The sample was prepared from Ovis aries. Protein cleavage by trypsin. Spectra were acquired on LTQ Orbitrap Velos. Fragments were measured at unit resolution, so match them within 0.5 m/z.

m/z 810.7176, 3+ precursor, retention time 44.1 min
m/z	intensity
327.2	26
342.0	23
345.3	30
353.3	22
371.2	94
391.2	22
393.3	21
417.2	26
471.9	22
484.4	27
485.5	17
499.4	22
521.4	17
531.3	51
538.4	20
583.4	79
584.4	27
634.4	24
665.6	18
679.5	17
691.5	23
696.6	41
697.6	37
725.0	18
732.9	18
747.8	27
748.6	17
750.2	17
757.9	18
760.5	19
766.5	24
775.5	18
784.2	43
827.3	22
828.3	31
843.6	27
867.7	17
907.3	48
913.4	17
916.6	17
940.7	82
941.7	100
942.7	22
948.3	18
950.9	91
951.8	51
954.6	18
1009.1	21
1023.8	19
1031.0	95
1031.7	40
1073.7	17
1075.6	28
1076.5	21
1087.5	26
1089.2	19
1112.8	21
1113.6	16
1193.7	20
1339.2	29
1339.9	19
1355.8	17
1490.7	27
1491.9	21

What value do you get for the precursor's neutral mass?
It is 2429.131 Da, since (m/z − 1.00728) × 3 gives that value.

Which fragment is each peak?
y4 (484.4), y5 (583.4), y6 (696.6), y7 (843.6), y8 (940.7), y9^2+ (521.4), y10 (1112.8), y13^3+ (499.4), y15^2+ (827.3), y16^2+ (907.3), y17^2+ (950.9), y17^3+ (634.4), b3 (371.2), b4 (531.3), b13 (1490.7), y6-17 (679.5), y17-18^2+ (941.7), b3-18 (353.3), b6-18 (760.5), b9-17 (1075.6), y5 isotope (584.4), b9-17 isotope (1076.5), y10 isotope (1113.6), b13 isotope (1491.9)

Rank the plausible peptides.
C[+57.0215]PLC[+57.0215]SC[+57.0215]SARPEATPFLVAHTR [very strong, 99%]

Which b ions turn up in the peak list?
b3, b4 and b13.

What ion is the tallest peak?
m/z 941.7 is y17-18^2+: the last 17 residues (SCSARPEATPFLVAHTR), charge 2+ after loss of water.